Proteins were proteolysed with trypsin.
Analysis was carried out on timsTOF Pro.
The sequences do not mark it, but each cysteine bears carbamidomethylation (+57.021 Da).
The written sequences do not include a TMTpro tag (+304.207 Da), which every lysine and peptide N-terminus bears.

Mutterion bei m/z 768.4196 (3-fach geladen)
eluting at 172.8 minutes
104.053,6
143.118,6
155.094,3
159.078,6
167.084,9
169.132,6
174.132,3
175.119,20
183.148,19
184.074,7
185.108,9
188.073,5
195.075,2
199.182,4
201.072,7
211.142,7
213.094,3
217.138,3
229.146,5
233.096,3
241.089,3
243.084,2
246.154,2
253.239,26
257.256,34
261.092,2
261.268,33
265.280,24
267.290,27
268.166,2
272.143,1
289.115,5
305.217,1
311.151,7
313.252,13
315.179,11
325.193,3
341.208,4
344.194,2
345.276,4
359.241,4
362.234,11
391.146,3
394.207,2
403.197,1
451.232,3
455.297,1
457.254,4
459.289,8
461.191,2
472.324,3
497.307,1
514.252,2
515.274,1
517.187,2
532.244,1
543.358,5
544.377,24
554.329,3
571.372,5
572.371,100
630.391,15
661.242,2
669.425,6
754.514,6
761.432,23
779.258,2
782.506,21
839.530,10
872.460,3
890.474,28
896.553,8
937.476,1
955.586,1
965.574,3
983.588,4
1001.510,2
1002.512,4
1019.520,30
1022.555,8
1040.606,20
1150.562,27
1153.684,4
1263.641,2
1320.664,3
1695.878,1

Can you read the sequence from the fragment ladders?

Precursor m/z = 768.4196, charge = 3+, neutral mass = 2302.237 Da.

y ladder, read from the C-terminal end, beginning with water plus a proton (19.018):
y1 175.119: +156.101 = R
y2 246.154: +71.035 = A
y3 359.241: +113.087 = L/I
y4 472.324: +113.083 = L/I
y5 543.358: +71.034 = A
y6 630.391: +87.033 = S
y7 761.432: +131.041 = M
y8 890.474: +129.042 = E
y9 1019.520: +129.046 = E
y10 1150.562: +131.042 = M
y11 1263.641: +113.079 = L/I
y12 1320.664: +57.023 = G
Spacing between the final y ion and MH+: 982.58 = an unassigned stretch

b ions read from the N-terminal end; the starting point is a proton (1.007):
b1 362.234: +361.227 = G with the terminal +304.21
b2 459.289: +97.055 = P
b3 572.371: +113.082 = L/I
b4 669.425: +97.054 = P
b5 782.506: +113.081 = L/I
b6 839.530: +57.024 = G
b7 896.553: +57.023 = G
b8 983.588: +87.035 = S
b9 1040.606: +57.018 = G
b10 1153.684: +113.078 = L/I

Result: GPLPLGGSGLMEEMSALLAR, 2302.235 Da (calculated). The ladders do not distinguish L from I.

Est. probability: 0.99
Interpreted peaks:
- immonium M, 104.053
- internal SA, 159.078
- y1, 175.119
- internal PL-CO, 183.148
- internal PL, 211.142
- internal ME-CO, 233.096
- y2, 246.154
- internal ME, 261.092
- internal PLG, 268.166
- y3, 359.241
- b1, 362.234
- y4-NH3, 455.297
- b2, 459.289
- y4, 472.324
- y5, 543.358
- a3, 544.377
- b3, 572.371
- y6, 630.391
- b4, 669.425
- a5, 754.514
- y7, 761.432
- b5, 782.506
- b6, 839.530
- y8-H2O, 872.460
- y8, 890.474
- b7, 896.553
- a8, 955.586
- b8-H2O, 965.574
- b8, 983.588
- y9-H2O, 1001.510
- y9, 1019.520
- b9, 1040.606
- y10, 1150.562
- b10, 1153.684
- y11, 1263.641
- y12, 1320.664